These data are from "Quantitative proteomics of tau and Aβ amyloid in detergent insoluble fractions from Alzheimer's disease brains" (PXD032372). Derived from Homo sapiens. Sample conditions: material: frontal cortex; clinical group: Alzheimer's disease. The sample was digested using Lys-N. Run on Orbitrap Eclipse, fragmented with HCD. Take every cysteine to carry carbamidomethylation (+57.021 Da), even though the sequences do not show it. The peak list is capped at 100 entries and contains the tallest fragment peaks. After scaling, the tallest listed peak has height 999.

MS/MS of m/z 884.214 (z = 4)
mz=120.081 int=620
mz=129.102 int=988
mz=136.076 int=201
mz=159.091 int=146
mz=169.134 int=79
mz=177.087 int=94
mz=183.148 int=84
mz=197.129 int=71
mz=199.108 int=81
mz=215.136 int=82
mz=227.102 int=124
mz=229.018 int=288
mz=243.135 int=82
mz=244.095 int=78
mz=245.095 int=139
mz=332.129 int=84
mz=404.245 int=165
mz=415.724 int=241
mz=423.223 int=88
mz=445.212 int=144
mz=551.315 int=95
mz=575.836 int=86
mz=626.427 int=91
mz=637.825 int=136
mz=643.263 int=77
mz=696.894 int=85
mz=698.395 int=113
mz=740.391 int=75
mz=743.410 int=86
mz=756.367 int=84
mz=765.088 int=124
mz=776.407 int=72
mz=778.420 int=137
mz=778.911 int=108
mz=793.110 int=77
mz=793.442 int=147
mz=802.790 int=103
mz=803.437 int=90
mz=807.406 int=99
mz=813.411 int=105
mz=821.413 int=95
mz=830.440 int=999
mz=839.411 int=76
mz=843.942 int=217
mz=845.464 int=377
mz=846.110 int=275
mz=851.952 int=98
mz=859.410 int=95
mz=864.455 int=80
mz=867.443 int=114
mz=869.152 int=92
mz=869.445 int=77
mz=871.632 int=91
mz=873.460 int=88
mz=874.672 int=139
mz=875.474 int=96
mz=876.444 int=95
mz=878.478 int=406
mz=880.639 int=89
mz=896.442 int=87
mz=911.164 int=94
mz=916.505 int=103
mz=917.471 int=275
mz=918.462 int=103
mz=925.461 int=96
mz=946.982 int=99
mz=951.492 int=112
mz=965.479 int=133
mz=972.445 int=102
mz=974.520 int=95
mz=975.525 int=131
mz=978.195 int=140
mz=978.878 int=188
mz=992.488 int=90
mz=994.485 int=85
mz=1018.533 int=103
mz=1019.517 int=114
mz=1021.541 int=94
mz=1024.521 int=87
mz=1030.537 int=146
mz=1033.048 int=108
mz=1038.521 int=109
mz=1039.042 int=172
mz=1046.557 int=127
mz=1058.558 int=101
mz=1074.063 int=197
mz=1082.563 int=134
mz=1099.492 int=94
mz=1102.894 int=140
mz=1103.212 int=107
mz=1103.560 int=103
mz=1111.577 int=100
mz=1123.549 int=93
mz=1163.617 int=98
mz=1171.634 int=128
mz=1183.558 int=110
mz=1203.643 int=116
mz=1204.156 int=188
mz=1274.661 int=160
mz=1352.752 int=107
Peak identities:
830.44: y7
415.72: y7^2+
1030.54: y9 +SI
1274.66: y11 +PM(+15.99)
637.83: y11^2+
626.43: b6
778.42: b16^2+
843.94: b17^2+ +M
917.47: b18^2+ +F
1038.52: b20^2+ +LE
1074.06: b21^2+ +A
864.46: b25^3+
813.41: y7-17
332.13: internal PM(+15.99)S
423.22: internal PPEV
445.21: internal IPM(+15.99)S
551.32: internal PPEVK
120.08: imm F
First choice: KAVLTIDEKGTEAAGAMFLEAIPM(+15.99)SIPPEVKFN
Match probability: 90%
Runners-up: none found
Modifications: oxidation on M24
Monoisotopic mass: 3532.8197 Da
Intensity explained: 27%
Backbone bonds with an ion: 10 of 32
Protein: Alpha-1-antitrypsin (SERPINA1, P01009)
Position in protein: 359-391
Protein's organism: Homo sapiens
Precursor neutral mass: 3532.827 Da
Order taken from the database: K1-I6, D7-A16, L19-E20, P23-M24, P27-N33